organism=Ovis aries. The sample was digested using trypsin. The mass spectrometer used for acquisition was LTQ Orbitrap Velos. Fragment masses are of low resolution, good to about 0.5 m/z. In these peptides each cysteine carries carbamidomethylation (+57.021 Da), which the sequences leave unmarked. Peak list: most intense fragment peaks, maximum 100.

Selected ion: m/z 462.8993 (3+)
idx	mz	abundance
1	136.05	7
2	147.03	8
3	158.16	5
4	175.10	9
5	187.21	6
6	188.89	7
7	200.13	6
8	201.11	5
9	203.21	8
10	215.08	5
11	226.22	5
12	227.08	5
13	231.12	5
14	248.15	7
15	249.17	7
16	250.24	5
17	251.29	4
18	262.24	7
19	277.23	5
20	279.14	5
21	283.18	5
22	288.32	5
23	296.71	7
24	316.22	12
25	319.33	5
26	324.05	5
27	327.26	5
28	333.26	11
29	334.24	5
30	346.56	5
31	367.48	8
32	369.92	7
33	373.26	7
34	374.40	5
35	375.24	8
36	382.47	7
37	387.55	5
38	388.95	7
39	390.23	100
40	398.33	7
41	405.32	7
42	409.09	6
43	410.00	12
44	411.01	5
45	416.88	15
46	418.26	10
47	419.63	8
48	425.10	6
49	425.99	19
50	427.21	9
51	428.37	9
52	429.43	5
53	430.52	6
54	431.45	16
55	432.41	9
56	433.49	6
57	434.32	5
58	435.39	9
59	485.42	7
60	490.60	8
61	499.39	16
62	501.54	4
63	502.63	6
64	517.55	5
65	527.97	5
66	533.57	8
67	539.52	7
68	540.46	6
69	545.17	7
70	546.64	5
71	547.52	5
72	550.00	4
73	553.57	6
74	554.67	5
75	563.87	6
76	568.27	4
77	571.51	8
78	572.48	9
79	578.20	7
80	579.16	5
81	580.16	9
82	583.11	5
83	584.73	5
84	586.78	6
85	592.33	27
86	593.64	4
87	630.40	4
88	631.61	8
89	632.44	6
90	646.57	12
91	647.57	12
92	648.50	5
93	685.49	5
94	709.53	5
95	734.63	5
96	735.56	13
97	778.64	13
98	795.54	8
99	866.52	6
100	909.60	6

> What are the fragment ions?
175.10 [y1]; 262.24 [y2]; 333.26 [y3]; 390.23 [y4]; 592.33 [y6]; 572.48 [y10++]; 485.42 [b4]; 795.54 [b6]; 316.22 [y3-NH3]; 499.39 [b8++ or y9-H2O++]; 136.05 [imm. Y]

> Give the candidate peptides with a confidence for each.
{"QDKIYFMAGASR": 0.99}

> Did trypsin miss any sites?
Yes: after K3 (1 in all).

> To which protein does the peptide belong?
Endoplasmin (JEQ12_014739, A0A6P3TF14), residues 535 to 546 (other genes whose proteins hold it: 1).

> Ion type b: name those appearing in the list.
b4 and b6.